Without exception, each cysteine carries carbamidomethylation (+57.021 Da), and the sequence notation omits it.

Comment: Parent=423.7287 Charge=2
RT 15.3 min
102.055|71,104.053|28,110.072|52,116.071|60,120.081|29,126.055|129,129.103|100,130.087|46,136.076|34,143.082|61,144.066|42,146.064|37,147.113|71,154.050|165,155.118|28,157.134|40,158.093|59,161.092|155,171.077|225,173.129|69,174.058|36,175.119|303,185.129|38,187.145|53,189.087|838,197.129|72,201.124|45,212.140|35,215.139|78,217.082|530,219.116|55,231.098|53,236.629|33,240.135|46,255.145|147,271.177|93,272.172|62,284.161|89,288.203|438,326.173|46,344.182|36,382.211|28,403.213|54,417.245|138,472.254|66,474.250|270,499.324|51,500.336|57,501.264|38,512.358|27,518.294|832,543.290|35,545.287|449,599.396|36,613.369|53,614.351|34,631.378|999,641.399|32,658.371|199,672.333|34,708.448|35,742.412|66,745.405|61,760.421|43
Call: TSLAAMPR 99%
Calculated mass: 845.4429 Da | Explained intensity: 36% | Protein match: TP53-target gene 5 protein (TP53TG5, Q9Y2B4) | Position in protein: 143-150 | Order not fixed by the main ion series: none
Peak identities: 189.087 (b2) | 545.287 (y5) | 175.119 (y1) | 474.250 (y4) | 171.077 (b2-H2O) | 658.371 (y6) | 161.092 (a2) | 255.145 (y2-NH3) | 284.161 (b3-H2O) | 272.172 (y2) | 745.405 (y7) | 158.093 (y1-NH3) | 403.213 (y3) | 672.333 (b7) | 104.053 (imm(M))
Another precursor seems to contribute: SEITELR (2+, m/z 424.23): 217.082 (b2) | 288.203 (y2) | 417.245 (y3) | 518.294 (y4) | 631.378 (y5) | 760.421 (y6)

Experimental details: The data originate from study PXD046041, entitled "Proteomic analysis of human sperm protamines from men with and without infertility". Sample organism: Homo sapiens. Sample details: material: sperm; extract: acid-extracted protamines, gel bands of protamine 1 and 2. The sample was digested using trypsin. Acquired on Orbitrap Fusion Lumos.